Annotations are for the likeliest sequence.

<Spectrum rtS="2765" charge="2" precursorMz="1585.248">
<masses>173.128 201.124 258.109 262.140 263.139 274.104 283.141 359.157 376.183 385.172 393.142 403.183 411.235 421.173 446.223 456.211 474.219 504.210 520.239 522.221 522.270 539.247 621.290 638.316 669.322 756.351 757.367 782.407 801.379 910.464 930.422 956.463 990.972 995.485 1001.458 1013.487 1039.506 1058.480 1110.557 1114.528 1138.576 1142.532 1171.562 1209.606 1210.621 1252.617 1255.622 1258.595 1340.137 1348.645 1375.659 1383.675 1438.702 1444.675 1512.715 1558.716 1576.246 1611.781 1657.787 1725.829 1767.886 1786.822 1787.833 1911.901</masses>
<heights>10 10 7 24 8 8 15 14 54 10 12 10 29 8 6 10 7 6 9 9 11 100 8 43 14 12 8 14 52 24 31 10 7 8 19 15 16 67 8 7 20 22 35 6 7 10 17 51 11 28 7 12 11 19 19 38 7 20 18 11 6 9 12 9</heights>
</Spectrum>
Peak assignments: 262.140 y(2), 376.183 y(3), 539.247 y(4), 638.316 y(5), 801.379 y(6), 930.422 y(7), 1001.458 y(8), 1058.480 y(9), 1171.562 y(10), 1258.595 y(11), 1444.675 y(12), 1558.716 y(13), 1657.787 y(14), 1786.822 y(15), 1348.645 y(24)++, 201.124 b(2), 403.183 b(4), 474.219 b(5), 756.351 b(9), 1013.487 b(11), 1142.532 b(12), 1255.622 b(13), 1383.675 b(14), 1512.715 b(15), 1611.781 b(16), 1725.829 b(17), 1911.901 b(18), 956.463 b(18)++, 359.157 y(3)-NH3, 522.221 y(4)-NH3, 621.290 y(5)-NH3, 1340.137 y(24)-NH3++, 1375.659 y(25)-NH3++, 385.172 b(4)-H2O, 456.211 b(5)-H2O, 995.485 b(11)-H2O, 990.972 b(19)-H2O++, 173.128 a(2), 446.223 a(5), 1576.246 prec-H2O++, 258.109 QE internal, 263.139 YV internal, 274.104 SDA internal, 283.141 APGG internal, 393.142 YND internal, 411.235 PGGAK internal, 421.173 GAEY internal, 1787.833 y(15) isotope
Hits:
1. SLSDAPGGAKEELQEVNWSLGAEYVYNDK (almost certain, 99%)
Formula: C139H209N35O50; Monoisotopic mass: 3168.4888 Da; Backbone bonds with an ion: 21 of 28; Residues whose order the peaks leave open: S1-L2, S3-D4, P6-A9, K10-E11, D28-K29

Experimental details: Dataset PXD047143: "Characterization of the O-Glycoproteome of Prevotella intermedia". Biological source: Prevotella intermedia ATCC 25611 = DSM 20706. Sample conditions: strain: ATCC 25611. For digestion, trypsin was used. Analysis was carried out on Orbitrap Fusion Lumos.